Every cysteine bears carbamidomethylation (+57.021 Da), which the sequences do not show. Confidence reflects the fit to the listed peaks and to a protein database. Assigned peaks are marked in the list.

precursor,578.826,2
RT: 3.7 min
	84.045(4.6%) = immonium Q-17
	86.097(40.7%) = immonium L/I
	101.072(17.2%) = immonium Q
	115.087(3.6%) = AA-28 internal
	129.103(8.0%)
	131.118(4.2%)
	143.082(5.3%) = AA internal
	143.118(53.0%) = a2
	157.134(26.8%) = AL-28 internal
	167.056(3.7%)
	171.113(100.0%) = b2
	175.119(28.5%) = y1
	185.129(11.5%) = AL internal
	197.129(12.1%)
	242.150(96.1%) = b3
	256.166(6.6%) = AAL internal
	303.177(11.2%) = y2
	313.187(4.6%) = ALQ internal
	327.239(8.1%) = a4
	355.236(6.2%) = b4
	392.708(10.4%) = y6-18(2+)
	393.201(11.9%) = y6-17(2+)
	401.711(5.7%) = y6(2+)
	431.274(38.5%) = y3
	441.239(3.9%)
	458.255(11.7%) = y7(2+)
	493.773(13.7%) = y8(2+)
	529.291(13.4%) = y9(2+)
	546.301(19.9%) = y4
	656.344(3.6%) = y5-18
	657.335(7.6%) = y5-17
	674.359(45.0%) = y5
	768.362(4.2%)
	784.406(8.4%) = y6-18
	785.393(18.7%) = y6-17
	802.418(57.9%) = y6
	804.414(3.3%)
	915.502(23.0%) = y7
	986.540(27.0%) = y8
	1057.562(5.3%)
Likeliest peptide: VAALQQDKQR (99%)
PTMs: none
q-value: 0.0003
Protein's organism: Nitrospira moscoviensis
Measured neutral mass: 1155.637 Da
Order not fixed by the main ion series: none

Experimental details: Biological source: Nitrospira moscoviensis. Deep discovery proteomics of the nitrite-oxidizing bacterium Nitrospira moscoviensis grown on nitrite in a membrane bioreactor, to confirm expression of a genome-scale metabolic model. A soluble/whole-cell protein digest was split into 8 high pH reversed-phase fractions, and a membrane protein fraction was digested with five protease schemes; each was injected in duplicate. Experimental condition: strain: M-1; genome: NZ_CP011801.1; material: cells; medium: NOB mineral salts medium with nitrite; setting: membrane bioreactor, steady state; extract: membrane protein fraction (DDM solubilised). Digest: trypsin. MS used: Q Exactive.